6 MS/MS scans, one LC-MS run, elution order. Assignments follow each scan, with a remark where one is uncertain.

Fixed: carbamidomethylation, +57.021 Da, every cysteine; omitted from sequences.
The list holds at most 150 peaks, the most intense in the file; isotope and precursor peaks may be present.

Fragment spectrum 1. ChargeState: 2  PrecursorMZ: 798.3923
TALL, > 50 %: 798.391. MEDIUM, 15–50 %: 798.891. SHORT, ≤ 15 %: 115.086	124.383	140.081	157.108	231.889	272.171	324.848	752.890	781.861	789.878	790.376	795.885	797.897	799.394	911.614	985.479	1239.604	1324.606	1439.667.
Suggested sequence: RCLYACSLTAQPR
Confidence: tentative, 60%
Observed mass: 1594.770 Da
What each peak is:
* 798.39 = parent^2
* 798.89 = parent^2 iso1
* 789.88 = parent-17^2
* 790.38 = parent-17^2 iso1
* 799.39 = parent^2 iso2
* 1324.61 = b11
* 1439.67 = y12
* 157.11 = y1-18
* 272.17 = y2
* 985.48 = y9-18

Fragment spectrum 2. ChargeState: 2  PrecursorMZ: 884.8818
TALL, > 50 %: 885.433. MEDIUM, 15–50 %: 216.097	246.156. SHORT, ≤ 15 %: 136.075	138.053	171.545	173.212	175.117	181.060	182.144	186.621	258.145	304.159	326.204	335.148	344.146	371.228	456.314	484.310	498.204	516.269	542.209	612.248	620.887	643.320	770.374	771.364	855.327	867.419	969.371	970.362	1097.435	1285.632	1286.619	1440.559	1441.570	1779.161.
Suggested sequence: SQIDDLQNNENYCR
Confidence: firm, 99%
PTMs: only the fixed ones
Observed mass: 1767.749 Da
What each peak is:
* 216.10 = b2
* 175.12 = y1
* 1440.56 = y11
* 969.37 = y7
* 1097.44 = y8
* 335.15 = y2
* 612.25 = y4
* 855.33 = y6
* 498.20 = y3
* 1441.57 = y11 iso1
* 136.08 = imm Y
* 542.21 = b5-17

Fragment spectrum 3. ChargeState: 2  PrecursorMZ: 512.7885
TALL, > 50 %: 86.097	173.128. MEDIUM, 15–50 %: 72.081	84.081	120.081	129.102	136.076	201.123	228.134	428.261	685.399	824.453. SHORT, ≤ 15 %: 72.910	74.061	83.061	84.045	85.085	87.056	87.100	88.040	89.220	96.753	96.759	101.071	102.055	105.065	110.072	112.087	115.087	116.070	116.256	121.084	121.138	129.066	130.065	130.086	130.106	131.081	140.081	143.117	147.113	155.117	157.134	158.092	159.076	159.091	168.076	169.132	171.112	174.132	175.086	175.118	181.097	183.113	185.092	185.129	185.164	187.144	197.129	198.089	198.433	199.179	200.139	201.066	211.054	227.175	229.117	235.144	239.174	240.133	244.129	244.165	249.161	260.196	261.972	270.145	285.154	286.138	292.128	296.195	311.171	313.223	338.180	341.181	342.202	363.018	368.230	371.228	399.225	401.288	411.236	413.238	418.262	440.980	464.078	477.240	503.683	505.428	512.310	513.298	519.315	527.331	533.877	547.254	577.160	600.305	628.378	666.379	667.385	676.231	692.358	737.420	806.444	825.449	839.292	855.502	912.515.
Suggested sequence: SISAFTGTLK
Confidence: firm, 99%
PTMs: none
Observed mass: 1023.562 Da
What each peak is:
* 86.10 = imm L/I
* 173.13 = a2
* 120.08 = imm F
* 201.12 = b2
* 824.45 = y8
* 129.10 = y1-18
* 84.08 = imm K-17
* 147.11 = y1
* 666.38 = y6
* 825.45 = y8 iso1
* 667.39 = y6 iso1
* 74.06 = imm T
* 131.08 = internal-SA-28
* 270.15 = b3-18
* 737.42 = y7
* 183.11 = b2-18
* 87.10 = imm L/I iso1
* 121.08 = imm F iso1
* 159.08 = internal-SA
* 130.09 = y1-17
* 519.32 = y5
* 260.20 = y2
* 130.11 = y1-18 iso1
* 806.44 = y8-18
* 418.26 = y4
* 174.13 = a2 iso1
* 341.18 = b4-18
* 85.09 = imm K-17 iso1

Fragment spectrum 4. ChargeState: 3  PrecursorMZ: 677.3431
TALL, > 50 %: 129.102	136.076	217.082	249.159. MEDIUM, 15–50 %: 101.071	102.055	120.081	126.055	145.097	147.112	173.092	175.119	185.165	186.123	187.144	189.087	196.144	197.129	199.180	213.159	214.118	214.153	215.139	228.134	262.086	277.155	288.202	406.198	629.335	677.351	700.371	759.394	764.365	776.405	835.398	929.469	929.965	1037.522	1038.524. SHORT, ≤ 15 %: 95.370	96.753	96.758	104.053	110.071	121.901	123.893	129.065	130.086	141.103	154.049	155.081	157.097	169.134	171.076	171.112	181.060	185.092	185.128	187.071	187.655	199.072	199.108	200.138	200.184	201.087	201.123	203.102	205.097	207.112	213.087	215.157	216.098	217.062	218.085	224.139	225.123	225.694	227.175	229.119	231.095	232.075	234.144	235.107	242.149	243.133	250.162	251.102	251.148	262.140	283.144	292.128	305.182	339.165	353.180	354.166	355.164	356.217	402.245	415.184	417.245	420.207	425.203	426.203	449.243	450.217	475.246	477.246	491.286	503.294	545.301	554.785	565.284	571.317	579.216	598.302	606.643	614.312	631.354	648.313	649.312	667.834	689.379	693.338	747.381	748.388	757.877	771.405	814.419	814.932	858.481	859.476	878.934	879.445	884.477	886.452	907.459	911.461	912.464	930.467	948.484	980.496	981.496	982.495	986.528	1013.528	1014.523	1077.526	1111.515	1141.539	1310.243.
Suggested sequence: TATEIEREQNVNLDELR
Confidence: good, 90%
PTMs: none
Observed mass: 2029.007 Da
What each peak is:
* 145.10 = a2
* 175.12 = y1
* 929.47 = y15^2
* 101.07 = imm Q
* 929.97 = y15^2 iso1
* 173.09 = b2
* 102.06 = imm E
* 288.20 = y2
* 759.39 = y6
* 814.42 = y13^2
* 930.47 = y15^2 iso2
* 693.34 = b12^2
* 858.48 = y7
* 417.25 = y3
* 878.93 = y14^2
* 757.88 = y12^2
* 155.08 = b2-18

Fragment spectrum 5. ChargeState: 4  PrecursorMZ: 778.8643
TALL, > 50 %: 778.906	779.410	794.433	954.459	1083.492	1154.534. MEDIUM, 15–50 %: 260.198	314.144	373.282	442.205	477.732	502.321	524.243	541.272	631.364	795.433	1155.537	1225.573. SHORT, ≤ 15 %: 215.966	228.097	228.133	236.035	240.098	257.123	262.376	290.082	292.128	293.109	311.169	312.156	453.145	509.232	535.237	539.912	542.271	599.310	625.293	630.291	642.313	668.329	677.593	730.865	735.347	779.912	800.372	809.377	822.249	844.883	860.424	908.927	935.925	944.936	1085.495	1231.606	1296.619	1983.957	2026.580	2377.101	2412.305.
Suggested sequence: ANQQVTSASSDEAKAEAQAAAECYEEIIK
Confidence: firm, 99%
PTMs: only the fixed ones
Observed mass: 3111.428 Da
What each peak is:
* 954.46 = y7
* 1154.53 = y9
* 1083.49 = y8
* 794.43 = y6
* 1155.54 = y9 iso1
* 541.27 = b5
* 631.36 = y5
* 502.32 = y4
* 442.21 = b4
* 477.73 = y7^2
* 795.43 = y6 iso1
* 1225.57 = y10
* 260.20 = y2
* 524.24 = b5-17
* 314.14 = b3
* 373.28 = y3
* 809.38 = b16^2
* 625.29 = b6-17
* 800.37 = b16-18^2
* 935.93 = b19-17^2
* 542.27 = b5 iso1
* 228.13 = internal-QV
* 257.12 = internal-QQ
* 844.88 = b17^2
* 642.31 = b6
* 908.93 = b18^2
* 453.15 = internal-ECY
* 1296.62 = y11
* 535.24 = internal-YEEI
* 290.08 = internal-EC

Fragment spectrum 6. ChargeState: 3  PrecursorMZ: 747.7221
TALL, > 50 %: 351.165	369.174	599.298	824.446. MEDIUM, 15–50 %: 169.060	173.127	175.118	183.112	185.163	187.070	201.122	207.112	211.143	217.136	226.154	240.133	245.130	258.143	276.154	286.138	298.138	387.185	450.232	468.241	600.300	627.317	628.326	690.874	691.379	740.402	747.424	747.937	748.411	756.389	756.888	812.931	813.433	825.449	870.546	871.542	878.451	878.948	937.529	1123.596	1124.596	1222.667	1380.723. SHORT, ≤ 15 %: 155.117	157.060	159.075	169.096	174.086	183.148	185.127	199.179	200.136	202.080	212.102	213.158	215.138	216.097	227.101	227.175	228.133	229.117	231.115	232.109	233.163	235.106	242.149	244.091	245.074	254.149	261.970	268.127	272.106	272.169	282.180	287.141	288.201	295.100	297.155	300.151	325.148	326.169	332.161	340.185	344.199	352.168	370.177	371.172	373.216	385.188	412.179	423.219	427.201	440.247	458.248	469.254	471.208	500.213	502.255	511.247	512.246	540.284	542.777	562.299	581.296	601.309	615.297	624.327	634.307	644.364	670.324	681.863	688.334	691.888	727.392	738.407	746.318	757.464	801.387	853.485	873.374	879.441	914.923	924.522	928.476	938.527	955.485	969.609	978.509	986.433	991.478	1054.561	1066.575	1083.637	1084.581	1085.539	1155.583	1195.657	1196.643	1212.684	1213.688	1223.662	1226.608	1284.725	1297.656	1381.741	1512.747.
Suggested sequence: EGVTVMLMGTVGELPKPPEEK
Confidence: firm, 99%
PTMs: none
Observed mass: 2240.144 Da
What each peak is:
* 599.30 = y5
* 824.45 = y7
* 369.17 = b4-18
* 691.38 = y13^2 iso1
* 1123.60 = y10
* 756.39 = y14^2
* 187.07 = b2
* 690.87 = y13^2
* 468.24 = b5-18
* 1124.60 = y10 iso1
* 756.89 = y14^2 iso1
* 258.14 = a3
* 825.45 = y7 iso1
* 169.06 = b2-18
* 878.95 = y16^2 iso1
* 878.45 = y16^2
* 813.43 = y15^2 iso1
* 812.93 = y15^2
* 286.14 = b3
* 276.15 = y2
* 600.30 = y5 iso1
* 387.19 = b4
* 1380.72 = y13
* 937.53 = y8
* 1222.67 = y11
* 1223.66 = y11 iso1
* 332.16 = internal-TVM
* 1066.58 = y9
* 268.13 = b3-18
* 344.20 = internal-VML
* 978.51 = y18^2
* 370.18 = b4-18 iso1
* 562.30 = y10^2
* 159.08 = a2
* 300.15 = y5^2
* 938.53 = y8 iso1
* 681.86 = y13-18^2
* 340.19 = internal-ELP
* 287.14 = b3 iso1
* 727.39 = y6
* 581.30 = y5-18
Further peaks fit a co-eluting peptide: NSQDDFENERETNLAAACALLSIHDR, charge 4, m/z 748.10; its peaks: y1 175.12, b2 202.08, y3 427.20, y4 540.28, y5 627.32, y6 740.40, y7 853.49, y8 924.52, y10 1155.58, y12 1297.66

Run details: Species: Trichoplax sp. H2. Recorded for this sample: material: whole animals. The digest was prepared with trypsin. The peptide ions were fragmented by HCD; the mass spectrometer was Q Exactive.